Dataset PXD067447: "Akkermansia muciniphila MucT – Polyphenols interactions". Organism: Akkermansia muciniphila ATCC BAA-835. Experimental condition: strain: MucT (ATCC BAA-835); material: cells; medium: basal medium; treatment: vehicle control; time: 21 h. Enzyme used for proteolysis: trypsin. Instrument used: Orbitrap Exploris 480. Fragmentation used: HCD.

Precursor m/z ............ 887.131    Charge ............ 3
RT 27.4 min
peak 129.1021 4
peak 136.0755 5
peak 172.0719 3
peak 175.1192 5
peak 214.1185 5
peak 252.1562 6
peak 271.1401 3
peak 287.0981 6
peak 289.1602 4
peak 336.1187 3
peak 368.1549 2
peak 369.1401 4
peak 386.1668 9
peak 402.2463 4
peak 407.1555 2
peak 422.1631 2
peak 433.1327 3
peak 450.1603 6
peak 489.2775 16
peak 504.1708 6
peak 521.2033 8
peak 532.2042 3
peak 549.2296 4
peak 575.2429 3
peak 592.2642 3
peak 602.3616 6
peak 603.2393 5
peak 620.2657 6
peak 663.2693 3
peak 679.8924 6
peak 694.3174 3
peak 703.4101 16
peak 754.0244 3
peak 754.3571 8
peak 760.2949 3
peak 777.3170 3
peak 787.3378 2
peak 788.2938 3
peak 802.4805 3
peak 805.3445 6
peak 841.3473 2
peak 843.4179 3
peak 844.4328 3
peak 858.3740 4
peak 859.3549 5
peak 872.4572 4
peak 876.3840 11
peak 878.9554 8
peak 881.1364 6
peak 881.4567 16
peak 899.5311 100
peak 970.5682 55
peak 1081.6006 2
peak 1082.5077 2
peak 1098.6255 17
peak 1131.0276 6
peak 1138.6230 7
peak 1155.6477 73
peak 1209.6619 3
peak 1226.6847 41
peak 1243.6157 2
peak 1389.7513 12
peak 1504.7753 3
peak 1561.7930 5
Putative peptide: NTGGGKGRDIETDTLGILVSGDRTAR - tentative, 60%
Measured neutral mass: 2658.371 Da
Peak identities:
175.1192 → y(1)
252.1562 → y(4)^2
679.8924 → y(13)^2
843.4179 → b(9)
844.4328 → y(8)-NH3
881.1364 → prec-H2O^3
881.4567 → prec-NH3^3
Further peaks fit a co-eluting peptide: VNGDYAGQAPVTLSLNR (2+), giving b(2) 214.1185, b(3) 271.1401, y(2) 289.1602, b(4) 386.1668, y(3) 402.2463, y(4) 489.2775, b(5) 549.2296, y(5) 602.3616, b(6) 620.2657, y(6) 703.4101, y(7) 802.4805, b(8) 805.3445, b(9) 876.3840, y(8) 899.5311, y(9) 970.5682, y(10) 1098.6255, y(11) 1155.6477, y(12) 1226.6847, y(13) 1389.7513, y(14) 1504.7753, y(15) 1561.7930